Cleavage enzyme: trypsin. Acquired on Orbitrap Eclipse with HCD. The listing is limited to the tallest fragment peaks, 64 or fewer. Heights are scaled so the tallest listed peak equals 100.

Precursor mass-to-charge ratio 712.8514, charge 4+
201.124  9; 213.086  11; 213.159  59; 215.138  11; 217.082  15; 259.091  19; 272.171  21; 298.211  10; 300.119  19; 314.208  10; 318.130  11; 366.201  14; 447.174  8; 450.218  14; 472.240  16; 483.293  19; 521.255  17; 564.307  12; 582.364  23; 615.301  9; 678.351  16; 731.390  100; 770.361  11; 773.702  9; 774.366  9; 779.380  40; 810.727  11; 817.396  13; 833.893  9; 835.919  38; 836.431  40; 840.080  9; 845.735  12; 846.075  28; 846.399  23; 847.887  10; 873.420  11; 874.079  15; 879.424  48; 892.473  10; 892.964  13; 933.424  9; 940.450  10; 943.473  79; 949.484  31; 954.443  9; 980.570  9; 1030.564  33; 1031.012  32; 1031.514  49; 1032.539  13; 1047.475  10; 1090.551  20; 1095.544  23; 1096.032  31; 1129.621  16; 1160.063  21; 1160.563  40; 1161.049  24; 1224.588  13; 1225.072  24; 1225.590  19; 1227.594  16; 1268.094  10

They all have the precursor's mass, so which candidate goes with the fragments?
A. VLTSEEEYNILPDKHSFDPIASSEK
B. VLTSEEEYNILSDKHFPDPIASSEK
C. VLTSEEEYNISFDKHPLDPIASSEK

Answer: B
Per candidate, the matched b and y ions number 18 for A, 23 for B and 17 for C.

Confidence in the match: very strong, 99%
Fragment matches:
| m/z | ion |
|---|---|
| 201.124 | internal LS |
| 213.086 | internal PD |
| 213.159 | b2 |
| 215.138 | internal LT |
| 217.082 | internal SE |
| 259.091 | internal EE |
| 300.119 | internal TSE-H2O |
| 314.208 | b3 |
| 318.130 | internal TSE |
| 366.201 | y7++ |
| 447.174 | internal TSEE |
| 450.218 | y4 |
| 472.240 | y9++ |
| 521.255 | y5 |
| 678.351 | y12++ |
| 731.390 | y7 |
| 770.361 | b7-H2O |
| 773.702 | y20+++ |
| 779.380 | y14++ |
| 835.919 | y15++ |
| 845.735 | y22+++ |
| 846.075 | y22+++ 13C |
| 879.424 | y23+++ |
| 892.473 | y16++ |
| 933.424 | b8-H2O |
| 943.473 | y9 |
| 949.484 | y17++ |
| 1031.012 | y18++ |
| 1031.514 | y18++ 13C |
| 1047.475 | b9-H2O |
| 1090.551 | y10 |
| 1095.544 | y19++ |
| 1160.063 | y20++ |
| 1160.563 | b10-H2O |
| 1224.588 | y21++ |
| 1227.594 | y11 |
| 1268.094 | y22++ |